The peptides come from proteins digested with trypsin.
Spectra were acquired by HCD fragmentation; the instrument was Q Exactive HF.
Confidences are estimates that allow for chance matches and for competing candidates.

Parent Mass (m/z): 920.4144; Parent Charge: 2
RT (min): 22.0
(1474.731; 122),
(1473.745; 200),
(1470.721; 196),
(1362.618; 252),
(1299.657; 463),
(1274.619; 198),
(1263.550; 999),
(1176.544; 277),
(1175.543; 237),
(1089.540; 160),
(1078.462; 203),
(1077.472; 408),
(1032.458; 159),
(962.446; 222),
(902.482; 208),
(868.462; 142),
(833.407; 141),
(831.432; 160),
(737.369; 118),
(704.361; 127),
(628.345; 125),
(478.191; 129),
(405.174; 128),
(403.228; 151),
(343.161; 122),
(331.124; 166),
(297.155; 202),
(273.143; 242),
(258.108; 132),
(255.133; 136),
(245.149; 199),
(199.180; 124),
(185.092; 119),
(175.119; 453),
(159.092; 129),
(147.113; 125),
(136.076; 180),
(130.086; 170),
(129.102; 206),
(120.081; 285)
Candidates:
  ASGDFVWDEEESEALR	strong, 90%
Formula: C79H114N20O31 | Theoretical neutral mass: 1838.7959 Da | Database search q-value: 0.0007 | Neutral mass: 1838.814 Da
Annotated peaks: 120.081 imm F; 159.092 imm W; 175.119 y1; 331.124 b4; 478.191 b5; 704.361 y6; 833.407 y7; 962.446 y8; 1077.472 y9; 1263.550 y10; 1362.618 y11